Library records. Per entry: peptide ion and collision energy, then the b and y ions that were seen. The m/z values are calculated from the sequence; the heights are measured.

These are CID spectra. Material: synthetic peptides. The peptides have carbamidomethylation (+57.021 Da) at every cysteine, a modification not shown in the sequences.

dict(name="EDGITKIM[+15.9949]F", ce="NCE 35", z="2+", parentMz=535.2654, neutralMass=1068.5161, ions=[
    (166.086,170,"y1"),
    (245.077,30,"b2"),
    (277.654,20,"y4++"),
    (302.098,40,"b3"),
    (313.122,230,"y2"),
    (328.178,30,"y5++"),
    (379.208,20,"b7++"),
    (384.720,10,"y6++"),
    (413.231,40,"y7++"),
    (415.182,110,"b4"),
    (426.206,180,"y3"),
    (452.726,320,"b8++"),
    (470.744,30,"y8++"),
    (516.230,30,"b5"),
    (554.301,210,"y4"),
    (644.325,20,"b6"),
    (655.348,999,"y5"),
    (757.409,60,"b7"),
    (768.432,30,"y6"),
    (825.454,110,"y7"),
    (904.444,80,"b8")
])

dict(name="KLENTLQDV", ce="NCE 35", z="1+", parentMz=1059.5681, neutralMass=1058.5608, ions=[
    (361.172,20,"y3"),
    (371.229,30,"b3"),
    (485.272,40,"b4"),
    (586.320,60,"b5"),
    (689.346,40,"y6"),
    (699.404,300,"b6"),
    (818.389,40,"y7"),
    (827.462,340,"b7"),
    (931.473,60,"y8"),
    (942.489,999,"b8")
])

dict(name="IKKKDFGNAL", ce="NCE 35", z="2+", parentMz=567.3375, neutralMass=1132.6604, ions=[
    (203.139,20,"y2"),
    (242.186,120,"b2"),
    (370.281,40,"b3"),
    (446.748,40,"y8++"),
    (466.272,200,"b8++"),
    (498.376,90,"b4"),
    (501.790,999,"b9++"),
    (510.795,380,"y9++"),
    (521.272,130,"y5"),
    (613.403,120,"b5"),
    (636.299,40,"y6"),
    (760.472,70,"b6"),
    (764.394,190,"y7"),
    (817.493,40,"b7"),
    (892.489,569,"y8"),
    (931.536,30,"b8"),
    (1020.584,10,"y9")
])

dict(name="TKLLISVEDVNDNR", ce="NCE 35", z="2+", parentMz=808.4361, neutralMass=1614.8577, ions=[
    (289.162,140,"y2"),
    (343.234,70,"b3"),
    (404.189,30,"y3"),
    (456.318,170,"b4"),
    (518.232,110,"y4"),
    (524.239,20,"y9++"),
    (569.402,340,"b5"),
    (617.300,200,"y5"),
    (656.434,100,"b6"),
    (732.327,210,"y6"),
    (755.503,190,"b7"),
    (757.912,30,"y13++"),
    (861.370,400,"y7"),
    (884.545,100,"b8"),
    (960.438,230,"y8"),
    (999.572,120,"b9"),
    (1047.470,999,"y9"),
    (1098.641,90,"b10"),
    (1160.554,390,"y10"),
    (1212.683,20,"b11"),
    (1273.638,190,"y11"),
    (1327.710,200,"b12"),
    (1386.722,170,"y12"),
    (1441.753,10,"b13")
])

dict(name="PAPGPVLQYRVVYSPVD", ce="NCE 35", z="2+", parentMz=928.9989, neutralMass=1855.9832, ions=[
    (330.166,60,"y3"),
    (417.198,60,"y4"),
    (580.261,20,"y5"),
    (720.904,30,"b13++"),
    (764.420,60,"b14++"),
    (767.917,20,"y13++"),
    (778.398,110,"y7"),
    (844.954,999,"y15++"),
    (862.480,60,"b16++"),
    (880.473,50,"y16++"),
    (934.499,20,"y8"),
    (1097.563,40,"y9"),
    (1178.668,20,"b11"),
    (1225.621,40,"y10"),
    (1277.736,60,"b12"),
    (1338.705,40,"y11"),
    (1440.800,50,"b13"),
    (1527.832,50,"b14"),
    (1534.826,20,"y13"),
    (1688.901,20,"y15")
])

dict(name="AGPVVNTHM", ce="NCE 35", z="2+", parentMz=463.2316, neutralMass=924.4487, ions=[
    (226.119,20,"b3"),
    (325.187,70,"b4"),
    (388.165,40,"y3"),
    (399.202,999,"y7++"),
    (424.255,90,"b5"),
    (427.713,70,"y8++"),
    (502.208,130,"y4"),
    (601.276,170,"y5"),
    (700.345,30,"y6"),
    (776.405,10,"b8"),
    (797.397,20,"y7")
])

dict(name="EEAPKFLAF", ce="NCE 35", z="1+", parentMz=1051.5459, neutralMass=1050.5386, ions=[
    (330.130,30,"b3"),
    (497.276,30,"y4"),
    (555.277,20,"b5"),
    (625.371,110,"y5"),
    (702.346,190,"b6"),
    (722.424,549,"y6"),
    (793.461,160,"y7"),
    (815.430,330,"b7"),
    (886.467,999,"b8"),
    (922.503,80,"y8")
])

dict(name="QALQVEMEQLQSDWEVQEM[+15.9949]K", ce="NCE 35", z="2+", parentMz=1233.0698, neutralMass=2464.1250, ions=[
    (423.191,80,"y3"),
    (441.246,20,"b4"),
    (540.314,20,"b5"),
    (551.249,370,"y4"),
    (650.318,270,"y5"),
    (669.357,60,"b6"),
    (779.360,240,"y6"),
    (800.397,50,"b7"),
    (898.895,10,"y14++"),
    (929.440,170,"b8"),
    (963.416,10,"y15++"),
    (965.440,380,"y7"),
    (1012.951,30,"y16++"),
    (1057.498,200,"b9"),
    (1076.980,50,"y17++"),
    (1080.467,270,"y8"),
    (1133.522,140,"y18++"),
    (1167.499,999,"y9"),
    (1169.041,200,"y19++"),
    (1170.582,390,"b10"),
    (1295.557,599,"y10"),
    (1298.641,260,"b11"),
    (1385.673,60,"b12"),
    (1408.641,460,"y11"),
    (1500.700,160,"b13"),
    (1536.700,270,"y12"),
    (1665.742,210,"y13"),
    (1686.779,90,"b14"),
    (1796.783,210,"y14"),
    (1815.822,120,"b15"),
    (1914.890,200,"b16"),
    (1925.826,170,"y15")
])

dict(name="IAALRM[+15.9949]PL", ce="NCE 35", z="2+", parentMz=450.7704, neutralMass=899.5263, ions=[
    (132.102,43,"y1"),
    (185.128,419,"b2"),
    (229.155,311,"y2"),
    (256.166,215,"b3"),
    (263.179,11,"b5++"),
    (336.697,86,"b6++"),
    (358.710,440,"y6++"),
    (369.250,129,"b4"),
    (376.190,215,"y3"),
    (385.223,440,"b7++"),
    (394.228,483,"y7++"),
    (525.351,75,"b5"),
    (532.291,376,"y4"),
    (645.375,247,"y5"),
    (672.386,322,"b6"),
    (716.412,999,"y6"),
    (769.439,161,"b7"),
    (787.449,183,"y7")
])

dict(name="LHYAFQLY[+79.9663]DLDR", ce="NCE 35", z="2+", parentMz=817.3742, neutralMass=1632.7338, ions=[
    (251.150,250,"b2"),
    (290.146,20,"y2"),
    (403.230,100,"y3"),
    (414.214,430,"b3"),
    (437.235,10,"b7++"),
    (485.251,170,"b4"),
    (501.718,30,"y7++"),
    (518.257,100,"y4"),
    (575.252,30,"y8++"),
    (616.263,60,"b9++"),
    (632.319,250,"b5"),
    (692.303,70,"y10++"),
    (730.318,60,"b11++"),
    (760.378,430,"b6"),
    (761.287,519,"y5"),
    (873.462,160,"b7"),
    (874.371,390,"y6"),
    (1002.429,60,"y7"),
    (1116.491,90,"b8"),
    (1149.498,519,"y8"),
    (1220.535,509,"y9"),
    (1231.518,120,"b9"),
    (1344.602,40,"b10"),
    (1383.598,999,"y10"),
    (1459.629,110,"b11")
])

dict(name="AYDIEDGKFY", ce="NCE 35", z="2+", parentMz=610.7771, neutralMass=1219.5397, ions=[
    (182.081,140,"y1"),
    (235.108,90,"b2"),
    (315.150,70,"y5++"),
    (329.150,120,"y2"),
    (350.135,190,"b3"),
    (436.213,30,"y7++"),
    (446.706,30,"b8++"),
    (457.245,679,"y3"),
    (463.219,140,"b4"),
    (493.727,20,"y8++"),
    (514.266,70,"y4"),
    (520.240,999,"b9++"),
    (575.259,170,"y9++"),
    (592.261,200,"b5"),
    (629.293,140,"y5"),
    (707.288,60,"b6"),
    (758.336,240,"y6"),
    (764.310,559,"b7"),
    (871.420,70,"y7"),
    (892.405,190,"b8"),
    (986.447,240,"y8"),
    (1039.473,380,"b9")
])

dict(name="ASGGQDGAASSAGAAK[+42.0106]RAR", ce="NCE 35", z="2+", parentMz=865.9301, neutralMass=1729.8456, ions=[
    (608.331,999,"y13++"),
    (665.845,20,"y14++"),
    (771.458,10,"y7"),
    (786.896,50,"y17++"),
    (802.333,10,"b10"),
    (830.411,10,"y18++"),
    (842.495,30,"y8"),
    (1016.560,10,"y10"),
    (1556.741,20,"b18")
])

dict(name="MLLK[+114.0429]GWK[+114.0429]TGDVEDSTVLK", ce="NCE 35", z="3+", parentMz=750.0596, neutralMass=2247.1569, ions=[
    (230.660,10,"y4++"),
    (245.132,160,"b2"),
    (260.197,50,"y2"),
    (274.176,30,"y5++"),
    (300.681,20,"b4++"),
    (329.191,40,"b5++"),
    (358.216,190,"b3"),
    (359.265,80,"y3"),
    (396.211,30,"y7++"),
    (422.231,20,"b6++"),
    (445.745,70,"y8++"),
    (460.313,100,"y4"),
    (503.259,50,"y9++"),
    (531.769,60,"y10++"),
    (543.300,310,"b7++"),
    (547.345,140,"y5"),
    (582.293,270,"y11++"),
    (593.824,470,"b8++"),
    (600.354,539,"b4"),
    (622.334,280,"b9++"),
    (657.375,230,"b5"),
    (662.372,480,"y6"),
    (679.848,480,"b10++"),
    (703.362,659,"y12++"),
    (729.382,460,"b11++"),
    (791.415,559,"y7"),
    (793.903,220,"b12++"),
    (796.402,260,"y13++"),
    (824.912,999,"y14++"),
    (843.455,330,"b6"),
    (851.417,100,"b13++"),
    (890.483,490,"y8"),
    (894.933,100,"b14++"),
    (945.457,50,"b15++"),
    (945.981,949,"y15++"),
    (994.991,250,"b16++"),
    (1002.523,500,"y16++"),
    (1005.510,410,"y9"),
    (1051.533,240,"b17++"),
    (1059.066,210,"y17++"),
    (1062.531,350,"y10"),
    (1085.592,170,"b7"),
    (1163.579,360,"y11"),
    (1186.640,30,"b8"),
    (1243.662,20,"b9"),
    (1648.818,10,"y14")
])

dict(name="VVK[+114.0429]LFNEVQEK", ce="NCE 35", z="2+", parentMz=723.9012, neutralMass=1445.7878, ions=[
    (276.155,40,"y2"),
    (351.221,20,"b5++"),
    (373.688,20,"y6++"),
    (404.214,50,"y3"),
    (408.242,20,"b6++"),
    (441.282,250,"b3"),
    (447.222,10,"y7++"),
    (472.764,10,"b7++"),
    (503.282,180,"y4"),
    (522.298,40,"b8++"),
    (554.366,210,"b4"),
    (586.327,20,"b9++"),
    (624.833,999,"y9++"),
    (632.325,120,"y5"),
    (650.848,80,"b10++"),
    (674.367,250,"y10++"),
    (701.434,360,"b5"),
    (746.368,240,"y6"),
    (815.477,50,"b6"),
    (893.436,559,"y7"),
    (944.520,50,"b7"),
    (1006.520,569,"y8"),
    (1043.588,80,"b8"),
    (1171.647,50,"b9"),
    (1248.658,70,"y9"),
    (1300.690,100,"b10")
])